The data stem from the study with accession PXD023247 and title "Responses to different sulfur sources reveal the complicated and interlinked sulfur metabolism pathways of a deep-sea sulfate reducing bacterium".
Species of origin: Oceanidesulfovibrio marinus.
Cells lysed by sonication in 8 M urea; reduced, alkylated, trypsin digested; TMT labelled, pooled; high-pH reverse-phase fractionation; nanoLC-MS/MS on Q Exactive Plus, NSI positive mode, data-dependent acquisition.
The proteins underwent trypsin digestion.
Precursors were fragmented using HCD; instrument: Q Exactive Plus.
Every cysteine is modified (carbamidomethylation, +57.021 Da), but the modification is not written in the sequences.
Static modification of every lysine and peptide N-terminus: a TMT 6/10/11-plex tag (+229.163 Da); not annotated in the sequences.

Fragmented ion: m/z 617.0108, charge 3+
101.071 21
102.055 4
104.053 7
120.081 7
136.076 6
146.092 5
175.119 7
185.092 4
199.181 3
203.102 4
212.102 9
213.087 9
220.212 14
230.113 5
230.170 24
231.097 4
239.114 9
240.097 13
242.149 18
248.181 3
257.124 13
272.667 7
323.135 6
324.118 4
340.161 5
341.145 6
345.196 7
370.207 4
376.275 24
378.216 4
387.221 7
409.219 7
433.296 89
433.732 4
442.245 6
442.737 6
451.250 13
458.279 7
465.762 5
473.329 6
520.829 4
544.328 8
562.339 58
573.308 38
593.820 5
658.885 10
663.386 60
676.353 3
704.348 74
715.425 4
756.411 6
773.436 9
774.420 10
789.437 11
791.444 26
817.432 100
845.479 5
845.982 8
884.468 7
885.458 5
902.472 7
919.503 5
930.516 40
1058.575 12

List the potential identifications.
DLDMLLQQTEGK (confident)

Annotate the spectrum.
imm. Q (101.071), imm. E (102.055), imm. M (104.053), internal TE-CO (203.102), internal QT-H2O (212.102), internal TE-H2O (213.087), internal QT (230.113), cleaved tag (230.170), internal TE (231.097), internal LQ (242.149), internal QQ (257.124), y3-H2O²⁺ (272.667), b1 (345.196), internal LQQ (370.207), y1 (376.275), y5-H2O²⁺ (387.221), y2 (433.296), y6-H2O²⁺ (451.250), b2 (458.279), y3-H2O (544.328), y3 (562.339), b3 (573.308), y4 (663.386), a4 (676.353), b4 (704.348), y5-H2O (773.436), y5-NH3 (774.420), a5 (789.437), y5 (791.444), b5 (817.432), y6-NH3 (902.472), y6 (919.503), b6 (930.516), b7 (1058.575)